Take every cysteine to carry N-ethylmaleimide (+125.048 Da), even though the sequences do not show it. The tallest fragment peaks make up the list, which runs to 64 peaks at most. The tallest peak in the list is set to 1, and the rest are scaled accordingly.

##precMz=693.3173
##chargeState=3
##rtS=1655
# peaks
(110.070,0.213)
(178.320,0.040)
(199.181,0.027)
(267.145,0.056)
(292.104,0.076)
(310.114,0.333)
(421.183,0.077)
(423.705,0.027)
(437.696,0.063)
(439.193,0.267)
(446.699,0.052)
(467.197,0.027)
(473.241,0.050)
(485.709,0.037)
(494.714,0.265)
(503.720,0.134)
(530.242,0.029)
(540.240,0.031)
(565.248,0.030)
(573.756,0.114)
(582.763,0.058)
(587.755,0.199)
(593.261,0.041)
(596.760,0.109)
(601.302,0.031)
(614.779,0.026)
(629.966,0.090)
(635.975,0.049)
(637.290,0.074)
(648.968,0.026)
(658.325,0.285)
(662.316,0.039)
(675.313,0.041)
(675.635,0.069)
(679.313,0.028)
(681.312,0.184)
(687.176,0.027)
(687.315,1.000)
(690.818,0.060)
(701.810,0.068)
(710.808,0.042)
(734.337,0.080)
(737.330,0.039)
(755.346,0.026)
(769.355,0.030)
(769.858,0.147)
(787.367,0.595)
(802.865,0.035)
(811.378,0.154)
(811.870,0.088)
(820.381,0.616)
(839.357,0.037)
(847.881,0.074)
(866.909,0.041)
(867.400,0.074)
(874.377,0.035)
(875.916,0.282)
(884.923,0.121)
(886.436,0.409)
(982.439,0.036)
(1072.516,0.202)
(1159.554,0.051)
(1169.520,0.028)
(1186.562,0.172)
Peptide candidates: unassigned
Neutral mass: 2076.930 Da

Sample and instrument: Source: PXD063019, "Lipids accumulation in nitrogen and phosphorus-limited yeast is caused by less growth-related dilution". Species listed for the study: Yarrowia lipolytica and Rhodotorula toruloides. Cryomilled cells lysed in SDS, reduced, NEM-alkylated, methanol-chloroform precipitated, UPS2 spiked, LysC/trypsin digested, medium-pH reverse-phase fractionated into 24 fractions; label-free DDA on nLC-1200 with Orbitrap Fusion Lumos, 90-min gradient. Recorded for this sample: strain: IFO0880; material: cells; method: label-free data-dependent acquisition, Orbitrap Fusion Lumos. Enzyme used for proteolysis: trypsin. Fragmentation method: HCD.